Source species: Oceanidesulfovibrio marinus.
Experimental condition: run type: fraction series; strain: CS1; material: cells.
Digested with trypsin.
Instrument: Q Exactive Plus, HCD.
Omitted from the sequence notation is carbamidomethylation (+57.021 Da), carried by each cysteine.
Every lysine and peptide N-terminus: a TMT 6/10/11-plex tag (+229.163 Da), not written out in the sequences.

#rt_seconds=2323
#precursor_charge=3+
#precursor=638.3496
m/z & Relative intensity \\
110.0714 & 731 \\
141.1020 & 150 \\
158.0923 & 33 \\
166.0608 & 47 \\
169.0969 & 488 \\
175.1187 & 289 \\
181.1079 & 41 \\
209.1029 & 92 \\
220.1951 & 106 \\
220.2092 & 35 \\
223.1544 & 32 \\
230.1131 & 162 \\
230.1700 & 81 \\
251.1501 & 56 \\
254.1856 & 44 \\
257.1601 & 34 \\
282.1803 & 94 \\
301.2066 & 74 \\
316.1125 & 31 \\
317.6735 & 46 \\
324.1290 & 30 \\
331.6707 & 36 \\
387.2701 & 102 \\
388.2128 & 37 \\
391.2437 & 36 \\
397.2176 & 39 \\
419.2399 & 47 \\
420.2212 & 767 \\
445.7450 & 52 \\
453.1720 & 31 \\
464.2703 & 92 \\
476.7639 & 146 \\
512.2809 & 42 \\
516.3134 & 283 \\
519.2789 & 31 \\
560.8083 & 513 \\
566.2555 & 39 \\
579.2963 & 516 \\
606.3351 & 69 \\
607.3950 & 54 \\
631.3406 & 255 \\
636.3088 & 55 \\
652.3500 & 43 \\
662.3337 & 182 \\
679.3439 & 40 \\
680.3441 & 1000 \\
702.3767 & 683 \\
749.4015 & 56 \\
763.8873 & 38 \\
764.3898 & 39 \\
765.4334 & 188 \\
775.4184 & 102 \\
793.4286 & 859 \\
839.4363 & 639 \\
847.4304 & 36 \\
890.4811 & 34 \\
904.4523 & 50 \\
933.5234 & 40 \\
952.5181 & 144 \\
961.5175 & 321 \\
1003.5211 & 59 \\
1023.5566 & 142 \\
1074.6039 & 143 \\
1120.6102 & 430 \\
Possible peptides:
1. AYDTIPAIHADELVR	0.99
Elemental formula: C83[13C]4H138N21[15N]O26
Mass error: +0.7 ppm
Share of listed intensity explained: 91%
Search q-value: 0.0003
Order not shown by the fragments: L13-V14
Marked peaks: 110.0714 = imm. H; 141.1020 = int PA-CO; 158.0923 = y1-NH3; 169.0969 = int PA; 175.1187 = y1; 181.1079 = int HA-CO; 209.1029 = int HA; 223.1544 = int IH-CO; 230.1700 = cleaved tag; 251.1501 = int IH; 257.1601 = y2-NH3; 282.1803 = int IPA; 301.2066 = b1; 316.1125 = int ADE; 324.1290 = int HAD; 387.2701 = y3; 419.2399 = int PAIH; 420.2212 = y7 2+; 453.1720 = int HADE; 464.2703 = b2; 476.7639 = y8 2+; 512.2809 = y9 2+; 516.3134 = y4; 560.8083 = y10 2+; 579.2963 = b3; 606.3351 = b9 2+; 631.3406 = y5; 652.3500 = a4; 662.3337 = b4-H2O; 680.3441 = b4; 702.3767 = y6; 763.8873 = b12 2+; 764.3898 = b12 2+ iso1; 765.4334 = a5; 775.4184 = b5-H2O; 793.4286 = b5; 839.4363 = y7; 890.4811 = b6; 933.5234 = a7; 952.5181 = y8; 961.5175 = b7; 1023.5566 = y9; 1074.6039 = b8; 1120.6102 = y10